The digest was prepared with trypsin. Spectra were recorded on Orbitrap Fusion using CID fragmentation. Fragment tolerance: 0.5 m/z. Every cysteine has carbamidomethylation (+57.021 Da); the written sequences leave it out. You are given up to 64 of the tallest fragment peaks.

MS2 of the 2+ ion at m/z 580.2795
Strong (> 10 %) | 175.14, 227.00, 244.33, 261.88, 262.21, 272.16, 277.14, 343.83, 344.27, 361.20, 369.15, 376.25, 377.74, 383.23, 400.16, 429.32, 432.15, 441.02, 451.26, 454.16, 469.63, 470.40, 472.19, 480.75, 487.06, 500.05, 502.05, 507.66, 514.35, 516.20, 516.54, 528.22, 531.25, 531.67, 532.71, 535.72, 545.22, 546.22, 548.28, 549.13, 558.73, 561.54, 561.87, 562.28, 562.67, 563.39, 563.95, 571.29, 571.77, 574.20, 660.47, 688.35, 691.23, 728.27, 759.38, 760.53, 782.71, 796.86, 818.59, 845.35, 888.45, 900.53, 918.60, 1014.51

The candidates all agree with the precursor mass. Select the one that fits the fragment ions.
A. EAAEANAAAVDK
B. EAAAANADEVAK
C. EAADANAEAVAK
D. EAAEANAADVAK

Best fit: A
Counting the matched b and y ions gives 12 for A, 5 for B, 4 for C and 10 for D.

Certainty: 99%
Peak labels:
- 262.21: y_2
- 361.20: y_3
- 432.15: y_4
- 574.20: y_6
- 688.35: y_7
- 759.38: y_8
- 888.45: y_9
- 516.20: y_11^2
- 272.16: b_3
- 472.19: b_5
- 728.27: b_8
- 383.23: b_4-H2O
- 454.16: b_5-H2O
- 571.29: p-H2O^2
- 760.53: y_8+i